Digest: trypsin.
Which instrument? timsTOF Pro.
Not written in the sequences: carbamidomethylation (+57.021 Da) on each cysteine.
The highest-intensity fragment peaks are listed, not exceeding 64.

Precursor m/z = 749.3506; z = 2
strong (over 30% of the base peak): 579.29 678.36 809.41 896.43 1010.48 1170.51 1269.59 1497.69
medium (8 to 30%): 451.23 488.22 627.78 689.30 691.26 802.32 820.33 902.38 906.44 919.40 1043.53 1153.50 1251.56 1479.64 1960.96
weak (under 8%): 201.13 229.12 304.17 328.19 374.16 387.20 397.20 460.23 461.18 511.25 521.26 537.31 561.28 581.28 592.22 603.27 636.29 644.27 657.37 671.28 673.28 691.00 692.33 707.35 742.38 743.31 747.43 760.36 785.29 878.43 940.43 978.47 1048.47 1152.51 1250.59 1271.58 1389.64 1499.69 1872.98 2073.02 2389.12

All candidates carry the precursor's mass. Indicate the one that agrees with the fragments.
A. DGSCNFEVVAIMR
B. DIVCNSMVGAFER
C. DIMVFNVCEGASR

Best fit: B
The number of matched b and y ions is 0 for A, 14 for B and 2 for C.

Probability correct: 99%
Fragment ions: 201.13 (a2), 229.12 (b2), 328.19 (b3), 451.23 (y3), 461.18 (int VCNS), 488.22 (b4), 561.28 (y5-H2O), 579.29 (y5), 671.28 (b6-H2O), 678.36 (y6), 689.30 (b6), 802.32 (b7-H2O), 809.41 (y7), 820.33 (b7), 878.43 (y8-H2O), 896.43 (y8), 902.38 (b8-NH3), 919.40 (b8), 1010.48 (y9), 1152.51 (y10-H2O), 1153.50 (y10-NH3), 1170.51 (y10), 1251.56 (y11-H2O), 1269.59 (y11), 1497.69 (precursor)